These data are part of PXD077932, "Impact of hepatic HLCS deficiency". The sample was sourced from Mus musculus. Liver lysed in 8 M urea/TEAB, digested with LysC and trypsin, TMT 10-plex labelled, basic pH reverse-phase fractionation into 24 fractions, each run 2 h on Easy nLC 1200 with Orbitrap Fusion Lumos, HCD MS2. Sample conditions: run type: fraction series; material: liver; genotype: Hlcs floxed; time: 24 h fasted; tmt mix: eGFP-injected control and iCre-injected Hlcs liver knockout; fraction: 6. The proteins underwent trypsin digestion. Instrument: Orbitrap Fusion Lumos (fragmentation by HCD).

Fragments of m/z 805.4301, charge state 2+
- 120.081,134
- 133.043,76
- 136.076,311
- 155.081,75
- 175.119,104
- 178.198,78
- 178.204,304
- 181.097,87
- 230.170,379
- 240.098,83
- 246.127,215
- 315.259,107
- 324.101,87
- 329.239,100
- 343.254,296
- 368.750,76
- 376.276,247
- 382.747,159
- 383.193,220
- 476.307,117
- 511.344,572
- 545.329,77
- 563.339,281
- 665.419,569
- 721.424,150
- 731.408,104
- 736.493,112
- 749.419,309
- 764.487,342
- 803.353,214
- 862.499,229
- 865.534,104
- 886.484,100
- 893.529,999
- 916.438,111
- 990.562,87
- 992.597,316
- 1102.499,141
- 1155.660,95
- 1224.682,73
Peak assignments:
  343.254 b1 +[+229.1629]-L
  511.344 b3 +PA
  665.419 b5 +PG
  764.487 b6 +V
  893.529 b7 +E
  992.597 b8 +V
  1155.660 b9 +Y
  315.259 a1
  736.493 a6
  865.534 a7
  155.081 PG internal
  324.101 YC[+57.0215] internal
  383.193 PGVE internal
  133.043 immonium C(cam)
  136.076 immonium Y
  230.170 intact tag
Peptide candidates:
- [+229.1629]-LPAPGVEVYC[+57.0215]LY (99%)
Modifications: a TMT 6/10/11-plex tag on the N-terminus and carbamidomethylation on C10
Chemical formula: C73[13C]4H117N14[15N]O20S
Matched intensity: 57%
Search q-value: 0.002
Source protein: Phosphatidylcholine-sterol acyltransferase (Lcat, P16301)
Taxon: Mus musculus